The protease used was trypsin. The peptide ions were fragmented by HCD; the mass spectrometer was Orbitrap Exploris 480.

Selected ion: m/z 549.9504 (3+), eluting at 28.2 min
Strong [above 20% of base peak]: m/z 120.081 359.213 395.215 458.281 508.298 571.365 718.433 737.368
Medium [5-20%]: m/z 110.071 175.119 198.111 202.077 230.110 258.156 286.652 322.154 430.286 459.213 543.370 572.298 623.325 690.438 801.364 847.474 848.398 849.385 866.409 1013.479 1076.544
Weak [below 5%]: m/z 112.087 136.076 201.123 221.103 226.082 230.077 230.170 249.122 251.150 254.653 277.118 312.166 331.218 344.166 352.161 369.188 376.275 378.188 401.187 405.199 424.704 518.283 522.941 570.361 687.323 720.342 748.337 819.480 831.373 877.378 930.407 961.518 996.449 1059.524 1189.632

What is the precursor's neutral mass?
The calculation (m/z − 1.00728) × 3 returns 1646.829 Da.

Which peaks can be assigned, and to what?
{"imm(H)": 110.071, "imm(R-NH3)": 112.087, "imm(F)": 120.081, "y1": 175.119, "y3-CH4SO++": 198.111, "int ND": 230.077, "y3++": 230.110, "intact tag": 230.170, "int FE-CO": 249.122, "int LH": 251.150, "y4-CH4SO++": 254.653, "y2-CH4SO": 258.156, "int FE": 277.118, "y4++": 286.652, "y5-CH4SO++": 312.166, "y2": 322.154, "a1": 331.218, "y5++": 344.166, "b1": 359.213, "y6-CH4SO++": 369.188, "y3-CH4SO": 395.215, "y6++": 401.187, "a2": 430.286, "b2": 458.281, "y3": 459.213, "y4-CH4SO": 508.298, "a3": 543.370, "b3": 571.365, "y4": 572.298, "y5-CH4SO": 623.325, "y5": 687.323, "a4": 690.438, "b4": 718.433, "b10++": 737.368, "y6": 801.364, "a5": 819.480, "b5": 847.474, "y7-CH4SO": 866.409, "y7": 930.407, "b6": 961.518, "y8-CH4SO": 1013.479, "b7-NH3": 1059.524, "b7": 1076.544, "b8": 1189.632}

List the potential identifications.
[TMT6plex]-EVLFENDLHM[Oxidation]R
Confidence in the match: confident
Also possible: none

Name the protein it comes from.
Uncharacterized protein (EG352_15865, A0AAD0YXI4, Chryseobacterium indologenes), residues 260 to 270 (other genes whose proteins hold it: 1).

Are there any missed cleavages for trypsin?
It has none.

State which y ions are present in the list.
y1, y2, y3, y4, y5, y6 and y7.

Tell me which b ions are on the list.
b1, b2, b3, b4, b5, b6, b7, b8 and b10.